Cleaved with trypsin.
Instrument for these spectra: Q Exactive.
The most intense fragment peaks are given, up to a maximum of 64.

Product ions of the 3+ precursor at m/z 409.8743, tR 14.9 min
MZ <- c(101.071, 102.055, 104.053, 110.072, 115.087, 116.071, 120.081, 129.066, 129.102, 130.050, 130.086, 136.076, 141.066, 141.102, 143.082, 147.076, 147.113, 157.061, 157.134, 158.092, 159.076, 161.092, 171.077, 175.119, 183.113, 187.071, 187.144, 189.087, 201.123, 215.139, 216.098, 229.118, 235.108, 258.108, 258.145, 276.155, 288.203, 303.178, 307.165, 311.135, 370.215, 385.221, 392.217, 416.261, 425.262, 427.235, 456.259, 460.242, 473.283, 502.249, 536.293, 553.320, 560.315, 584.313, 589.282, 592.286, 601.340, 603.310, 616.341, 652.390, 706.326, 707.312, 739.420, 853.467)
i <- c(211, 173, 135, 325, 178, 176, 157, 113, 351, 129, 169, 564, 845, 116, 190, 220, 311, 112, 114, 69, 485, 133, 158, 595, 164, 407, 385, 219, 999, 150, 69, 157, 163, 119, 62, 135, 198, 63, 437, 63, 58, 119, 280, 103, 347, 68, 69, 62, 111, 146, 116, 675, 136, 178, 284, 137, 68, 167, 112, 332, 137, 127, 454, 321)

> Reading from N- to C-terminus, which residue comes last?
R (arginine).

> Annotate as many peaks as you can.
y1 at 175.119; y2 at 288.203; y3 at 425.262; y4 at 553.320; y5 at 652.390; y6 at 739.420; y6 2+ at 370.215; y7 at 853.467; y7 2+ at 427.235; b2 at 187.071; y1-NH3 at 158.092; y4-NH3 at 536.293; a2 at 159.076; Imm-Q at 101.071; Imm-H at 110.072

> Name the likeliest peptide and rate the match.
ADSTNSVQHIR (confidence 99%)

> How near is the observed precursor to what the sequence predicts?
Referenced to the computed m/z of 409.8741, the error is +0.6 ppm.

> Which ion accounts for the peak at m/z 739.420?
The annotation at m/z 739.420 is y6, which stands for the last 6 residues (SVQHIR), charge 1+.